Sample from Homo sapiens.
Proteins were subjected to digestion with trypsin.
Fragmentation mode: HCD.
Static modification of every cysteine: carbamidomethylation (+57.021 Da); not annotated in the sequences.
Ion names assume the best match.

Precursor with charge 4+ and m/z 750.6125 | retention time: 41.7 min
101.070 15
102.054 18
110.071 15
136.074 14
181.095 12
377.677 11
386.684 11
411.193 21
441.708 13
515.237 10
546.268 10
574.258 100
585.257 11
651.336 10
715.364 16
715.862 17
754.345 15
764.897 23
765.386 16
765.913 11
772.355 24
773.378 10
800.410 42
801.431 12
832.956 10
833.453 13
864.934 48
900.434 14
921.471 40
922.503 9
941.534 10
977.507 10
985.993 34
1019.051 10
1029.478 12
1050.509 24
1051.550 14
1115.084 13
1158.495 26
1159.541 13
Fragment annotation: b5 = 574.258; y15++ = 864.934; y14++ = 800.410; y16++ = 921.471; y17++ = 985.993; b10 = 1158.495; b7 = 772.355; y18++ = 1050.509; y13++ = 764.897; b4 = 411.193; Imm-E = 102.054; y12++ isotope = 715.862; y12++ = 715.364; Imm-H = 110.071; Imm-Q = 101.070; b7-H2O = 754.345; b8 = 900.434; Imm-Y = 136.074; b8-H2O++ = 441.708; b9 = 1029.478; b7++ = 386.684; b7-H2O++ = 377.677; a5 = 546.268; y11++ = 651.336; y17-NH3++ = 977.507; b9++ = 515.237; y8 = 941.534
Leading candidate: HSSVYPTQEELEAVQNM(+15.99)VSHTERALK
ID confidence: very likely
Modifications: oxidation on M17; Theoretical neutral mass: 2998.4454 Da; Mass error: -8.2 ppm; Intensity explained: 80%; From protein: Interleukin enhancer-binding factor 3 (ILF3, Q12906); Precursor neutral mass: 2998.421 Da